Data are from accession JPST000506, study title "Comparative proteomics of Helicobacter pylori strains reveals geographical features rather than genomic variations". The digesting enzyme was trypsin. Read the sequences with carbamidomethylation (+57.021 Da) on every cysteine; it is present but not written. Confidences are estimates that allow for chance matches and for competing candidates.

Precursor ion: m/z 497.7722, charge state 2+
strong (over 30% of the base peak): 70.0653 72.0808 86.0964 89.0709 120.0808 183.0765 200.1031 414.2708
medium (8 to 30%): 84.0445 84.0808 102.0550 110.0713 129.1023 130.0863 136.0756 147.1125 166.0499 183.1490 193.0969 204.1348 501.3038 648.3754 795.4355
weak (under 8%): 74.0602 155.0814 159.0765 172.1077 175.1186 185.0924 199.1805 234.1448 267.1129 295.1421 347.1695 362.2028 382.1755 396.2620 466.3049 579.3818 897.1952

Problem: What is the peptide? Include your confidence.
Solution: AQFFSPLGK
Reliability: firm, 99%

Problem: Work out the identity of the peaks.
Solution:
86.0964,immonium L/I
200.1031,b2
414.2708,y4
120.0808,immonium F
183.0765,b2-NH3
70.0653,immonium P
795.4355,y7
501.3038,y5
204.1348,y2
84.0445,immonium Q-NH3
129.1023,y1-H2O
84.0808,immonium K-NH3
648.3754,y6
147.1125,y1
130.0863,y1-NH3
347.1695,b3
396.2620,y4-H2O
172.1077,a2
185.0924,internal-SP
382.1755,internal-FFS
295.1421,internal-FF

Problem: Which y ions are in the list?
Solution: y1, y2, y4, y5, y6 and y7.

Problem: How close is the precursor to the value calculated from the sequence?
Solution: Calculated m/z: 497.7715; error: +1.5 ppm.

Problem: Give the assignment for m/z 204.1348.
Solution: mz=204.1348; ion=y2; description=the last 2 residues (GK), charge 1+